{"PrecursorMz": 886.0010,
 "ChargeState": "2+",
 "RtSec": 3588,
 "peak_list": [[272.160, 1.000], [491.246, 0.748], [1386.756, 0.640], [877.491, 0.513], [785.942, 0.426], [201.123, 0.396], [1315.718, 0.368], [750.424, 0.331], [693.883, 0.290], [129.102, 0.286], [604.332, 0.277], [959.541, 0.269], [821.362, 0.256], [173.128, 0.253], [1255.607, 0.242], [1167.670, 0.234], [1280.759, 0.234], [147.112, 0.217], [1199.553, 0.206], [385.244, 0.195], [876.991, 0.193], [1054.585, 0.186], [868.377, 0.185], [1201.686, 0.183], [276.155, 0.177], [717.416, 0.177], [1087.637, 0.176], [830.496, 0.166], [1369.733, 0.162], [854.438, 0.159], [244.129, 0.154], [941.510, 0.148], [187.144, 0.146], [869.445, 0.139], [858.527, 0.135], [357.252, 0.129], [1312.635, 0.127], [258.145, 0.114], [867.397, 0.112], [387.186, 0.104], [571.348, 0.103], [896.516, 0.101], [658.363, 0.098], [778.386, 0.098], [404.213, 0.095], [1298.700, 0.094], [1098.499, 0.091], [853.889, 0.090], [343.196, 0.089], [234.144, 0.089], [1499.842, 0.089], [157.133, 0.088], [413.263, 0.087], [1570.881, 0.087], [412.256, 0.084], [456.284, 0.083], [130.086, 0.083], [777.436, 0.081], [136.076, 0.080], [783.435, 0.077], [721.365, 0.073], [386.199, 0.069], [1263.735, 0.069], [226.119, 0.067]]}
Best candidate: SLAIANNKELLISQEK
Confidence in the match: 99%
Molecular formula: C77H135N21O26 | Monoisotopic mass: 1769.9887 Da | Precursor error: -0.7 ppm | Cleavages seen: 14 of 15 | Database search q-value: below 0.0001 | Measured neutral mass: 1769.987 Da
Fragment matches: 272.160 b3; 491.246 y4; 1386.756 y12; 877.491 parent-NH3 2+; 785.942 y14 2+; 201.123 b2; 1315.718 y11; 750.424 y13 2+; 693.883 y12 2+; 129.102 y1-H2O; 604.332 y5; 959.541 y8; 173.128 a2; 1167.670 b11; 1280.759 b12; 147.112 y1; 385.244 b4; 876.991 parent-H2O 2+; 1054.585 b10; 1201.686 y10; 276.155 y2; 717.416 y6; 1087.637 y9; 830.496 y7; 1369.733 y12-NH3; 941.510 b9; 357.252 a4; 258.145 y2-H2O; 387.186 y3-NH3; 658.363 y11 2+; 404.213 y3; 1298.700 y11-NH3; 1499.842 y13; 1570.881 y14; 456.284 b5; 130.086 y1-NH3; 777.436 y14-NH3 2+; 386.199 y3-H2O; 1263.735 b12-NH3

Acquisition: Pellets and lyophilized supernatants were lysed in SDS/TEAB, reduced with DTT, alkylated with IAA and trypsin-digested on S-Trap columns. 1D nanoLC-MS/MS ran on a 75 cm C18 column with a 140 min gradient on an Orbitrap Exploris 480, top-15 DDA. The protease here was trypsin. For these measurements the instrument was Orbitrap Exploris 480 and fragmentation was done by HCD.